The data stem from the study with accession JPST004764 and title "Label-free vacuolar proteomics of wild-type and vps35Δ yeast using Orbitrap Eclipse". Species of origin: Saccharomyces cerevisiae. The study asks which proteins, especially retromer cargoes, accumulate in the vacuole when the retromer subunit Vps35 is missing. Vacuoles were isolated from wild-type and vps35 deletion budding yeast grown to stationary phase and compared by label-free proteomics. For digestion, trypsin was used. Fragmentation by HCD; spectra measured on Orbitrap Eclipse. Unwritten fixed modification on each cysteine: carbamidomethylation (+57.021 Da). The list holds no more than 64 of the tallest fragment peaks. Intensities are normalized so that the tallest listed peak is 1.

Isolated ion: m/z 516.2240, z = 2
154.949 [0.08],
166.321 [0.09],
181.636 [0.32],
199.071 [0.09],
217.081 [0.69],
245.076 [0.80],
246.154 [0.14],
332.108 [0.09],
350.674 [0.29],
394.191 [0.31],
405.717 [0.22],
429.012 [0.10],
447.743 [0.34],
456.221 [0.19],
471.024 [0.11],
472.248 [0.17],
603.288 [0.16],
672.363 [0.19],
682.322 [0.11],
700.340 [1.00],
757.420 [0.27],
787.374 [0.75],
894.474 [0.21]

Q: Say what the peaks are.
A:
  456.221 y4
  603.288 y5 +F
  700.340 y6 +P
  350.674 y6++
  787.374 y7 +S
  394.191 y7++
  245.076 b2 +DE
  332.108 b3 +S
  682.322 y6-H2O
  217.081 a2

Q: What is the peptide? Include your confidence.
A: {"DESPFGHDK": "99%"}

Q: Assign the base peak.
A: m/z 700.340 is identified as y6, representing the last 6 residues (PFGHDK), charge 1+.

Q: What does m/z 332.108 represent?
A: The peak at m/z 332.108 is b3: the first 3 residues (DES), charge 1+.